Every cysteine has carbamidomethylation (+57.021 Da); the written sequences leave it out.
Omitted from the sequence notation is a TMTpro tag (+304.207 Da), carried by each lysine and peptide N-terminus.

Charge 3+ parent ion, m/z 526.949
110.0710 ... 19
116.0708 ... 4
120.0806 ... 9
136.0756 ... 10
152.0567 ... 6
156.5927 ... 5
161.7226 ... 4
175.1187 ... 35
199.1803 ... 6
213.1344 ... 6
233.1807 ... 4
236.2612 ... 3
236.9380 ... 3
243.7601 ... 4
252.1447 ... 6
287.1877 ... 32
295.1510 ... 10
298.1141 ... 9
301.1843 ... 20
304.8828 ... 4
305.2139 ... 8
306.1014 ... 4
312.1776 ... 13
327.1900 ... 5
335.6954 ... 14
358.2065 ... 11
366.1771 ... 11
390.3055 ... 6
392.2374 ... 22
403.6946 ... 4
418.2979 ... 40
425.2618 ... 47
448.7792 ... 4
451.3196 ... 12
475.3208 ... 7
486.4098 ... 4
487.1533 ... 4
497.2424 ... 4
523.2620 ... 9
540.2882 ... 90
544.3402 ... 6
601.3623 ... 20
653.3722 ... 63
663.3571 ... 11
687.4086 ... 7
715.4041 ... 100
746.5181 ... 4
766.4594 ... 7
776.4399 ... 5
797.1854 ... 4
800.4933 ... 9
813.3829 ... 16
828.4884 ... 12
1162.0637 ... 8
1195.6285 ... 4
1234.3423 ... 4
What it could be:
* LGS(ph)GNLLDLHR | 99%
Modifications: phosphorylation on S3; Chemical formula: C59[13C]7H113N18[15N]2O22P; Calculated mass: 1577.8251 Da; Explained intensity: 67%; Bond coverage: 8 of 10; Organism: Rattus norvegicus
Peak identities:
- 715.4041: b5-H3PO4
- 540.2882: y4
- 653.3722: y5
- 425.2618: y3
- 418.2979: b1
- 175.1187: y1
- 601.3623: b4-H3PO4
- 110.0710: immonium H
- 813.3829: b5
- 312.1776: y2
- 828.4884: b6-H3PO4
- 366.1771: internal-DLH
- 295.1510: y2-NH3
- 523.2620: y4-NH3
- 305.2139: intact tag
- 766.4594: y6
- 475.3208: b2
- 390.3055: a1
- 213.1344: y3²⁺
- 544.3402: b3-H3PO4
- 156.5927: y2²⁺
- 327.1900: y5²⁺

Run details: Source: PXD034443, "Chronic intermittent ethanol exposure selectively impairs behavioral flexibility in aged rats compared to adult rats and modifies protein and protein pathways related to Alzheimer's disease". The sample was sourced from Rattus norvegicus. Sample details: material: hippocampus; time: young adult (8 weeks old at start); extract: phosphopeptide enrichment; tmt mix: ethanol gavage and water gavage rats; fraction: 10. Cleavage enzyme: trypsin. The measurements were made on Q Exactive HF.